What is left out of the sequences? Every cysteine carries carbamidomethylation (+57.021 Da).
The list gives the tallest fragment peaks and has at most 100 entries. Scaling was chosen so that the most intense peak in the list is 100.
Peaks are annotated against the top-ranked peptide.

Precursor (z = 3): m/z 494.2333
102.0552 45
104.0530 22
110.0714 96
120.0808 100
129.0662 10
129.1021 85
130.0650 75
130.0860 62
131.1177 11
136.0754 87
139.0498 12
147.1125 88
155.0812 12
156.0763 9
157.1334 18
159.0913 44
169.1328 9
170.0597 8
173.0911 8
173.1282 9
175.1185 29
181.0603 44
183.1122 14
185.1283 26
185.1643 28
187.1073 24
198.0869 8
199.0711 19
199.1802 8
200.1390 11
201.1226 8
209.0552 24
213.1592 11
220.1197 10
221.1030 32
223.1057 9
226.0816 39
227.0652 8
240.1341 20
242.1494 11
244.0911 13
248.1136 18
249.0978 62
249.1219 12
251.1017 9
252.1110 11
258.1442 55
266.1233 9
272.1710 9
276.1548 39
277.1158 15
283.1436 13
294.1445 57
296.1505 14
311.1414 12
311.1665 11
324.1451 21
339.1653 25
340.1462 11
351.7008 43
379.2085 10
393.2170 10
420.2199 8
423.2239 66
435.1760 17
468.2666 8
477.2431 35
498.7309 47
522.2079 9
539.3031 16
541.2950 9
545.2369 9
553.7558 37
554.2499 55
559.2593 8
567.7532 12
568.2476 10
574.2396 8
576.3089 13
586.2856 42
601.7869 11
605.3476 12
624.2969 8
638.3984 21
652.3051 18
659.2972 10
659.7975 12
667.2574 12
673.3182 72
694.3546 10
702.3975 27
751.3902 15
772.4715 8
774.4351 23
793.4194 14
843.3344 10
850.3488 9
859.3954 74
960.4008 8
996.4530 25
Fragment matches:
147.1125 y1 +K
276.1548 y2 +E
423.2239 y3 +F
586.2856 y4 +Y
673.3182 y5 +S
859.3954 y6 +W
996.4530 y7 +H
498.7309 y7^2
244.0911 b2 +EN
129.1021 y1-H2O
130.0860 y1-NH3
258.1442 y2-H2O
553.7558 y8-H2O^2
554.2499 y8-NH3^2
226.0816 b2-H2O
227.0652 b2-NH3
339.1653 b3-H2O
340.1462 b3-NH3
102.0552 a1
223.1057 int SY-CO
242.1494 int LQ
249.1219 int FE-CO
251.1017 int SY
266.1233 int QH
277.1158 int FE
296.1505 int HW-CO
324.1451 int HW
379.2085 int LQH
574.2396 int HWSY
110.0714 Imm-H
120.0808 Imm-F
136.0754 Imm-Y
159.0913 Imm-W
Candidate: ENLQHWSYFEK
Assignment confidence: 99%
Molecular formula: C69H93N17O20; Calculated mass: 1479.6783 Da; Share of listed intensity explained: 54%; Cleavages seen: 8 of 10; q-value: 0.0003; Protein's organism: Mus musculus; Precursor neutral mass: 1479.678 Da

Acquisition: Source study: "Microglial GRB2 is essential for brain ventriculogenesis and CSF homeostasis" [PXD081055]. Species sampled: Mus musculus. Recorded for this sample: material: whole brain; genotype: microglia-specific Grb2 knockout (Cx3cr1-Cre Grb2 fl/fl); health: hydrocephalus. Proteolytic enzyme: trypsin. Run on Q Exactive Plus, fragmented with HCD.